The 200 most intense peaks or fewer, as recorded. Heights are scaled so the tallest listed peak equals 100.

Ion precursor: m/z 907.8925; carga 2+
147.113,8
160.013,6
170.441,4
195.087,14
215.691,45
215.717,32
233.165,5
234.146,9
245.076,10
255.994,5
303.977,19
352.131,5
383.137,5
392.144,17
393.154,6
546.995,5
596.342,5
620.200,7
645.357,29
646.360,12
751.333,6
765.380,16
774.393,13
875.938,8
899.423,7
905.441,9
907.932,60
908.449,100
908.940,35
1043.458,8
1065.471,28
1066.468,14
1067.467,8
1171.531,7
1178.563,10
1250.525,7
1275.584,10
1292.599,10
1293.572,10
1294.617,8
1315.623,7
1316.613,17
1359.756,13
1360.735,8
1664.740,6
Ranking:
1. EDFMNIC[+57.0215]MEPNTVSK (0.99)
Chemical formula: C75H119N19O27S3
Theoretical neutral mass: 1813.7685 Da
Error: +1.1 ppm
Share of listed intensity explained: 29%
Protein match: Acylglycerol kinase, mitochondrial (AGK, A6QR07)
Location: 326-340
Organism: Bos taurus
Peak labels:
- 147.113: y(1)+
- 234.146: y(2)+
- 245.076: b(2)+
- 392.144: b(3)+
- 620.200: b(5)-NH3+
- 645.357: y(6)+
- 646.360: y(6)+ M+1
- 774.393: y(7)+
- 905.441: y(8)+
- 1065.471: y(9)+
- 1066.468: y(9)+ M+1
- 1067.467: y(9)+ M+2
- 1178.563: y(10)+
- 1275.584: y(11)-NH3+
- 1292.599: y(11)+

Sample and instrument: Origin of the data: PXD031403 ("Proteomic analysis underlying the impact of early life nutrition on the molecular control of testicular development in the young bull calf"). The sample comes from Bos taurus. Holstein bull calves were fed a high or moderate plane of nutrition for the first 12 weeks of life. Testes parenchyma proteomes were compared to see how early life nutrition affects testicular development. Recorded for this sample: material: testes parenchyma. Cleaved with trypsin. Precursors were fragmented using HCD; instrument: Q Exactive.